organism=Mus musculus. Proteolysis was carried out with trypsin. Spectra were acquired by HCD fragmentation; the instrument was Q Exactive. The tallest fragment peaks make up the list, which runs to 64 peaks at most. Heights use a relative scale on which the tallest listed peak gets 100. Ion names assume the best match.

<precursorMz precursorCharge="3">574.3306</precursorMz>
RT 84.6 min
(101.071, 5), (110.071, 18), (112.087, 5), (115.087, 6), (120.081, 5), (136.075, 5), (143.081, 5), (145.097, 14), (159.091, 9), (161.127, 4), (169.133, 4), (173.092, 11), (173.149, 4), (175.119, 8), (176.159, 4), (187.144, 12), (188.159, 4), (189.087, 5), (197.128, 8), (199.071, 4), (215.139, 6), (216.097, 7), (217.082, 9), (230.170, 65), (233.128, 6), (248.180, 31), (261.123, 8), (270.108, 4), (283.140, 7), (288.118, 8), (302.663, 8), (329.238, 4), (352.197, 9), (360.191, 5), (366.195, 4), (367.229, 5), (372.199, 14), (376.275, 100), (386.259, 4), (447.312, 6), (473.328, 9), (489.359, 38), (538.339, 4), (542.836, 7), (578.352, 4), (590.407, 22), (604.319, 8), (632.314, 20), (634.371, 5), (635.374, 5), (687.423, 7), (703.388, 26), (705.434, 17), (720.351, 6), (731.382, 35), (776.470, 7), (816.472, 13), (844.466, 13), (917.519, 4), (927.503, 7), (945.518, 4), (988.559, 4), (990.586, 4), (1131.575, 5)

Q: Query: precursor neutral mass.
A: Mass (neutral) 1719.970 Da, computed as (m/z − 1.00728) × 3.

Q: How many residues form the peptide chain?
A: Its length is 13 residues.

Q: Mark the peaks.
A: 101.071 [immonium Q]; 112.087 [immonium R-17]; 136.075 [immonium Y]; 145.097 [internal TA-28]; 173.092 [internal TA]; 187.144 [internal LT-28]; 189.087 [internal DT-28]; 197.128 [internal LT-18]; 199.071 [b2-17]; 215.139 [internal LT]; 216.097 [b2]; 217.082 [internal DT]; 230.170 [cleaved tag]; 233.128 [internal PY-28]; 261.123 [internal PY]; 270.108 [internal TAD-18]; 288.118 [internal TAD]; 360.191 [internal PYV]; 366.195 [b6^2+]; 372.199 [b3]; 376.275 [y1]; 489.359 [y2]; 590.407 [y3]; 604.319 [a5]; 632.314 [b5]; 687.423 [y4-18]; 703.388 [a6]; 705.434 [y4]; 731.382 [b6]; 776.470 [y5]; 816.472 [a7]; 844.466 [b7]; 917.519 [a8]; 927.503 [b8-18]; 945.518 [b8]; 1131.575 [b10]

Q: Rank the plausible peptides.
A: {"SQRPYVLTADTLK[+229.1629]": 0.99}

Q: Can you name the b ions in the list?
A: b2, b3, b5, b6, b7, b8 and b10.